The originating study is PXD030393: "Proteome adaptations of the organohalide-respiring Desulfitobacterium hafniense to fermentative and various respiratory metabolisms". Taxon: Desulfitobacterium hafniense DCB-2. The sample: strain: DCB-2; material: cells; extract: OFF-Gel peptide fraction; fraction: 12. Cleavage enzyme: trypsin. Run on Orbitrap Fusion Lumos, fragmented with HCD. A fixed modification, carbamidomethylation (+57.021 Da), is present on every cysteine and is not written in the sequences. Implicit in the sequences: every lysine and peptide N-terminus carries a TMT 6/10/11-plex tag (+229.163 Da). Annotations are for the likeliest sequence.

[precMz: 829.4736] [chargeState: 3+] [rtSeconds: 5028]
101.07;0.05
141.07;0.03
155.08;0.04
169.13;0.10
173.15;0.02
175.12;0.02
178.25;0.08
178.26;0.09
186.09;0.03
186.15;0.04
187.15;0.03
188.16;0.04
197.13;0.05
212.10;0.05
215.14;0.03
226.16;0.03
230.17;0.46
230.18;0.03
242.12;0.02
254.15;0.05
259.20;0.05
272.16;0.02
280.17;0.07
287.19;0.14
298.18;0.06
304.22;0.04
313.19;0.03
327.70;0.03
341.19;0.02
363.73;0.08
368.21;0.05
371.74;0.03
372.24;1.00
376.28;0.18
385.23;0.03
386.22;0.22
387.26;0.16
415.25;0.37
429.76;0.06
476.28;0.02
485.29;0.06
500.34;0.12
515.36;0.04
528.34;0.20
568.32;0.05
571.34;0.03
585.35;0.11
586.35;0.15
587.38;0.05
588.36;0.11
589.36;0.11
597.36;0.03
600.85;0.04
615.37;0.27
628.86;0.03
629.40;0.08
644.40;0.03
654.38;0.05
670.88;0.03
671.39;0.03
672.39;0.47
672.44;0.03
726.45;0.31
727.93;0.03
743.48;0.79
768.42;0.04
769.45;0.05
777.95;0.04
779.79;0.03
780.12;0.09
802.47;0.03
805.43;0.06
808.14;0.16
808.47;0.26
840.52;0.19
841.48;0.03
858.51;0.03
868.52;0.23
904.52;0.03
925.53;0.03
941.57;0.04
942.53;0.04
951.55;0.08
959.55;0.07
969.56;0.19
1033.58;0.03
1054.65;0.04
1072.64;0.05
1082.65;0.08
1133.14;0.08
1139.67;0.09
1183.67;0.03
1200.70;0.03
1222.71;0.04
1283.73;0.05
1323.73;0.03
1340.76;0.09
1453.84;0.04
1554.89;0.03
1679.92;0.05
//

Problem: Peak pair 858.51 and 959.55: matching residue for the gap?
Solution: The separation is 101.04, consistent with threonine (T) at residue mass 101.05.

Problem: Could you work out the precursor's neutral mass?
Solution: A neutral mass of 2485.399 Da follows from (m/z − 1.00728) × 3.

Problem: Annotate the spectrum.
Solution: 376.28 is y1, 743.48 is y4, 372.24 is y4 2+, 858.51 is y5, 429.76 is y5 2+, 959.55 is y6, 1072.64 is y7, 1200.70 is y8, 600.85 is y8 2+, 287.19 is b1, 415.25 is b2, 528.34 is b3, 615.37 is b4, 672.39 is b5, 769.45 is b6, 868.52 is b7, 969.56 is b8, 1082.65 is b9, 1139.67 is b10, 515.36 is y2-NH3, 629.40 is y3-NH3, 726.45 is y4-NH3, 363.73 is y4-NH3 2+, 841.48 is y5-NH3, 942.53 is y6-NH3, 1183.67 is y8-NH3, 1283.73 is y9-CH4SO, 1340.76 is y10-CH4SO, 1453.84 is y11-CH4SO, 1554.89 is y12-CH4SO, 597.36 is b4-H2O, 654.38 is b5-H2O, 951.55 is b8-H2O, 1222.71 is b11-CH4SO, 1679.92 is b15-CH4SO, 259.20 is a1, 387.26 is a2, 500.34 is a3, 587.38 is a4, 644.40 is a5, 840.52 is a7, 941.57 is a8, 1054.65 is a9, 808.14 is parent-CH4SO 3+, 155.08 is int. GP, 169.13 is int. PV-CO, 187.15 is int. TL-CO, 197.13 is int. PV, 212.10 is int. PN, 215.14 is int. TL, 242.12 is int. SGP, 254.15 is int. GPV, 272.16 is int. TLG, 280.17 is int. PVT-H2O, 298.18 is int. PVT, 341.19 is int. SGPV, 368.21 is int. PNR, 101.07 is immonium Q, 230.17 is cleaved tag, 808.47 is parent-CH4SO 3+ iso1

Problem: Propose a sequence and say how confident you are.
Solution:
* GQLSGPVTLGM(ox)QITDPNRK, probability 99%

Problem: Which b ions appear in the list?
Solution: b1, b2, b3, b4, b5, b6, b7, b8, b9 and b10.

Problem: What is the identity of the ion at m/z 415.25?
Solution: The signal at m/z 415.25 corresponds to b2, namely the first 2 residues (GQ), charge 1+.

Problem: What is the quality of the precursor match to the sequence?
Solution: +10.5 ppm, based on a calculated m/z of 829.4649.